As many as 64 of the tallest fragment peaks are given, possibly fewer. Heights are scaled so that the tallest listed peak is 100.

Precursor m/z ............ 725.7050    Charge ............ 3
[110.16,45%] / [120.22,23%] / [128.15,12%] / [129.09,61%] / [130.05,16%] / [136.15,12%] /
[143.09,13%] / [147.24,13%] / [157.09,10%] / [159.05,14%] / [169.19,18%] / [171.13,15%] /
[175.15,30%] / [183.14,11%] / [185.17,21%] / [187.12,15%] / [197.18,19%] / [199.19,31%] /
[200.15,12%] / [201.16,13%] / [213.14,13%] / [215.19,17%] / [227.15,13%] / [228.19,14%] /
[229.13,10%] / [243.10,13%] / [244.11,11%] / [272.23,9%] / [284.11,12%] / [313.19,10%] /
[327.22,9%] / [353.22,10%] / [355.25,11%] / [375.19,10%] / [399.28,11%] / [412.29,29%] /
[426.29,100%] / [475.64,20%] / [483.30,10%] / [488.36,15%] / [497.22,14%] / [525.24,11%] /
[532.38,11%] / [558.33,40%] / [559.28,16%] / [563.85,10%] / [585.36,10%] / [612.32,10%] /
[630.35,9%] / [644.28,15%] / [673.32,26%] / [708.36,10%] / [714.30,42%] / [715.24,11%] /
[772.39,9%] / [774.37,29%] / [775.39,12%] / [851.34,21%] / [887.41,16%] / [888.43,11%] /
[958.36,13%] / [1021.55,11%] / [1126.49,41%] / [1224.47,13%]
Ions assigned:
* 175.15 = y1
* 497.22 = y4
* 644.28 = y5
* 772.39 = y6
* 958.36 = y7
* 1126.49 = y9
* 563.85 = y9^2
* 399.28 = b3
* 585.36 = b4
* 714.30 = b5
* 851.34 = b6
* 426.29 = b6^2
* 475.64 = b7^2
* 525.24 = b8^2
* 157.09 = y1-H2O
* 129.09 = a1
* 110.16 = immonium H
* 159.05 = immonium W
* 715.24 = b5 13C
Candidate sequences: {"RIEWEHVVPAWQFGHQR": "firm, 99%"}
Monoisotopic mass: 2174.0922 Da
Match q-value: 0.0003
Measured neutral mass: 2174.093 Da
Order not shown by the fragments: R1-E3, P9-A10, G14-Q16

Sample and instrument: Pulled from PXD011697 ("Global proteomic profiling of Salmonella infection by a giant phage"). This one is from Salmonella phage SPN3US. Proteins were proteolysed with trypsin. Tandem mass spectra were obtained on Orbitrap Fusion Lumos. Expect fragment mass errors of up to 0.5 m/z.